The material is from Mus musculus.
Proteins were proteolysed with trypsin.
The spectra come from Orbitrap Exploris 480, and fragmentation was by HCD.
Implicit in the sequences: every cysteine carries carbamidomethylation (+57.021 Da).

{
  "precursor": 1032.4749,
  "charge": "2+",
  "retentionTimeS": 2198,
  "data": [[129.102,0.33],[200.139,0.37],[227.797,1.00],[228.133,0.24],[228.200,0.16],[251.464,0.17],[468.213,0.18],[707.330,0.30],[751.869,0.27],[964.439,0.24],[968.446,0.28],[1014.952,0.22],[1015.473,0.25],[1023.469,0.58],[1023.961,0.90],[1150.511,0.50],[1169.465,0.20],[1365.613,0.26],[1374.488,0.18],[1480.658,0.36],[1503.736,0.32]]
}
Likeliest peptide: QVEQVDSKGEEQSSGNSQK
Certainty: strong
Mods: none | Formula: C81H134N26O37 | Mass error: -2.5 ppm | Intensity explained: 62%
Peak annotations: y1-H2O (129.102) | a2 (200.139) | b2 (228.133) | b4-NH3 (468.213) | y7 (707.330) | y9 (964.439) | y18²⁺ (968.446) | precursor-H2O²⁺ (1023.469) | precursor-NH3²⁺ (1023.961) | y11 (1150.511) | y13 (1365.613) | y14 (1480.658)